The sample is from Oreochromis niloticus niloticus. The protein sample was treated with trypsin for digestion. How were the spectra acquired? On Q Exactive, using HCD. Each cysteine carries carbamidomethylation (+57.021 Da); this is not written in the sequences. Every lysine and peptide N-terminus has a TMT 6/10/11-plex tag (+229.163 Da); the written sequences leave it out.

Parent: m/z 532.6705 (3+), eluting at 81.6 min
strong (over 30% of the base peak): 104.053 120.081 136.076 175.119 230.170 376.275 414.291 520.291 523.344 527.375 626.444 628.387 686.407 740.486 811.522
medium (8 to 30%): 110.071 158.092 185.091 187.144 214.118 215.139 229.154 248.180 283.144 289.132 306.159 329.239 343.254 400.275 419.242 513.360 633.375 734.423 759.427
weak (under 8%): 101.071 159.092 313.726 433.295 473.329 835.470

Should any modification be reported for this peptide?
No, nothing to report.

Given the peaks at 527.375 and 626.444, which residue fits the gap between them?
The peaks are 99.069 apart, matching valine (V) with residue mass 99.068.

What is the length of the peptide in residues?
Length: 10 residues.

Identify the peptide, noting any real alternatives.
  LALVNAVYFK, 0.99

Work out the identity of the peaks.
120.081: imm(F), 136.076: imm(Y), 214.118: int. VN, 230.170: whole tag, 343.254: b1, 376.275: y1, 414.291: b2, 523.344: y2, 527.375: b3, 626.444: b4, 686.407: y3, 740.486: b5, 811.522: b6